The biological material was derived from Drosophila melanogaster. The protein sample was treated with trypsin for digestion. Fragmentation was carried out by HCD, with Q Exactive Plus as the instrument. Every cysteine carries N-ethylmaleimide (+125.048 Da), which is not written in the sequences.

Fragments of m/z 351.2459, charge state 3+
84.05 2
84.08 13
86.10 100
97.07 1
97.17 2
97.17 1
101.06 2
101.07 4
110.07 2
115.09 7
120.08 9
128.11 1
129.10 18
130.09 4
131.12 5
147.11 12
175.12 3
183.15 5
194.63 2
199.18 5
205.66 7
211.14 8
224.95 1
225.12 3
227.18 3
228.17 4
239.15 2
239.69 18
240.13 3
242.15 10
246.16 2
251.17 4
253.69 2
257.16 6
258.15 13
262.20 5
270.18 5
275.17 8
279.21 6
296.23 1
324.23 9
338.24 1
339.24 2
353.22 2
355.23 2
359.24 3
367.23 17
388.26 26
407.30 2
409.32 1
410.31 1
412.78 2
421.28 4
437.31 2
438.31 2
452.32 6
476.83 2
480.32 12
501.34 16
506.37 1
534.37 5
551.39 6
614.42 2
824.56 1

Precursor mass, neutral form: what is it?
It comes to 1050.716 Da, via (m/z − 1.00728) × 3.

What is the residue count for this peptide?
It contains 9 residues.

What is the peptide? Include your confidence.
VKPLLILQK
Estimated confidence: firm, 99%
Competing matches: none

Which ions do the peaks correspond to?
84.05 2 Imm-Q-NH3
84.08 13 Imm-K-NH3
86.10 100 Imm-L/I
97.07 1 ?
97.17 2 ?
97.17 1 ?
101.06 2 ?
101.07 4 Imm-Q
110.07 2 ?
115.09 7 ?
120.08 9 ?
128.11 1 ?
129.10 18 y1-H2O
130.09 4 y1-NH3
131.12 5 ?
147.11 12 y1
175.12 3 ?
183.15 5 ?
194.63 2 y3^2
199.18 5 internal-LL-CO
205.66 7 ?
211.14 8 b2-NH3
224.95 1 ?
225.12 3 ?
227.18 3 internal-LL
228.17 4 b2
239.15 2 ?
239.69 18 ?
240.13 3 ?
242.15 10 internal-LQ
246.16 2 ?
251.17 4 y4^2
253.69 2 ?
257.16 6 y2-H2O
258.15 13 y2-NH3
262.20 5 ?
270.18 5 ?
275.17 8 y2
279.21 6 ?
296.23 1 ?
324.23 9 b6-NH3^2
338.24 1 ?
339.24 2 internal-KPL
353.22 2 ?
355.23 2 internal-ILQ
359.24 3 ?
367.23 17 ?
388.26 26 y3
407.30 2 ?
409.32 1 ?
410.31 1 a4
412.78 2 y7^2
421.28 4 b4-NH3
437.31 2 internal-PLLI
438.31 2 b4
452.32 6 internal-KPLL
476.83 2 y8^2
480.32 12 ?
501.34 16 y4
506.37 1 ?
534.37 5 b5-NH3
551.39 6 b5
614.42 2 y5
824.56 1 y7

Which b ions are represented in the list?
b2, b4 and b5.

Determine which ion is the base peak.
Ion: Imm-L/I. m/z: 86.10. Corresponds to the immonium ion of leucine or isoleucine.